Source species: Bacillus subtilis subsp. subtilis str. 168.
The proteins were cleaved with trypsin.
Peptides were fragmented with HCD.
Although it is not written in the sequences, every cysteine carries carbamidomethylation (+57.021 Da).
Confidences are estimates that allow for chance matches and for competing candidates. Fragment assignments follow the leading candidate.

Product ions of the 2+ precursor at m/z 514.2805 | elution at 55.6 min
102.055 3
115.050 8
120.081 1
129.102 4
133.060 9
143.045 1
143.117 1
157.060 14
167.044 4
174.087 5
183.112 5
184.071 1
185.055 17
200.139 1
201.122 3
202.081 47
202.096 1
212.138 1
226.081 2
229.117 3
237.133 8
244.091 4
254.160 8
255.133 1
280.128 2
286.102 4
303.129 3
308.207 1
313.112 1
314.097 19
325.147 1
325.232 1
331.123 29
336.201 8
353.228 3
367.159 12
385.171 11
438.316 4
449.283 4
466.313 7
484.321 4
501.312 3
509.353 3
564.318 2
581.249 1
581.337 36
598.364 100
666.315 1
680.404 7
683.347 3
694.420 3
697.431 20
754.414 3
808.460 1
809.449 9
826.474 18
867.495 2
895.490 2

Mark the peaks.
102.055: imm(E) | 115.050: y1-H2O+ | 133.060: y1+ | 174.087: a2+ | 184.071: b2-H2O+ | 185.055: b2-NH3+ | 202.081: b2+ | 226.081: internal-NE-H2O | 229.117: y2-NH3+ | 244.091: internal-NE | 254.160: internal-PR | 303.129: a3+ | 313.112: b3-H2O+ | 314.097: b3-NH3+ | 331.123: b3+ | 353.228: internal-VPR | 466.313: internal-PRVL | 501.312: y4+ | 581.337: y5-NH3+ | 598.364: y5+ | 666.315: b6-NH3+ | 680.404: y6-NH3+ | 683.347: b6+ | 697.431: y6+ | 808.460: y7-H2O+ | 809.449: y7-NH3+ | 826.474: y7+ | 867.495: a8+ | 895.490: b8+

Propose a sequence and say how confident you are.
1. SNEVPRVLN - 99%

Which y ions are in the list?
y1, y4, y5, y6 and y7.

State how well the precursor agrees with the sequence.
+0.6 ppm, based on a calculated m/z of 514.2802.

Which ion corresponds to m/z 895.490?
The identity of the m/z 895.490 peak is b8+: the first 8 residues (SNEVPRVL), charge 1+.

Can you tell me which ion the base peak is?
The peak at m/z 598.364 is the ion y5+, which here means the last 5 residues (PRVLN), charge 1+.